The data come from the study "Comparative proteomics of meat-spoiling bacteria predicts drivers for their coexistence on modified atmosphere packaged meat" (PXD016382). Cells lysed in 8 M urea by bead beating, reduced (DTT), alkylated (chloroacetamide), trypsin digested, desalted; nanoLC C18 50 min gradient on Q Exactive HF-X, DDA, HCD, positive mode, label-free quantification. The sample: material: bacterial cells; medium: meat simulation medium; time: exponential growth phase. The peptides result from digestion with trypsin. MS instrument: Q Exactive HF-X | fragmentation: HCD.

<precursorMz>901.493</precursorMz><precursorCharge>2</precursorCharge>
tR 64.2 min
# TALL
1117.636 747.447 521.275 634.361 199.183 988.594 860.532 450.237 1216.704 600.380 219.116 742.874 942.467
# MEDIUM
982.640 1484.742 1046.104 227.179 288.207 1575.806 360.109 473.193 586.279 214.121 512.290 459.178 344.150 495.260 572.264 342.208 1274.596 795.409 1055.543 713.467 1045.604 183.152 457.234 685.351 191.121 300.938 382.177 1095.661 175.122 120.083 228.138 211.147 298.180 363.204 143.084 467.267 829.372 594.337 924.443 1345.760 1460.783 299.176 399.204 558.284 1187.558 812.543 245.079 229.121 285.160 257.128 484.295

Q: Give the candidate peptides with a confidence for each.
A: LLDDEVEQIIIASTSR (99%)

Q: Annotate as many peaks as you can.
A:
175.12	y1
199.18	a2
227.18	b2
229.12	int. LD
245.08	int. DE
342.21	b3
344.15	int. LDD
360.11	int. DDE
363.20	y3
450.24	y4
457.23	b4
459.18	int. DDEV
473.19	int. LDDE
521.28	y5
558.28	a5
586.28	b5
634.36	y6
685.35	b6
747.45	y7
860.53	y8
924.44	b8-H2O
988.59	y9
1055.54	b9
1117.64	y10
1216.70	y11
1345.76	y12
1460.78	y13
1575.81	y14

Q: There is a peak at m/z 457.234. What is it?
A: Ion: b4. m/z: 457.234. Corresponds to the first 4 residues (LLDD), charge 1+.

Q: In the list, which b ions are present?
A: b2, b3, b4, b5, b6 and b9.

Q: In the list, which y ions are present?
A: y1, y3, y4, y5, y6, y7, y8, y9, y10, y11, y12, y13 and y14.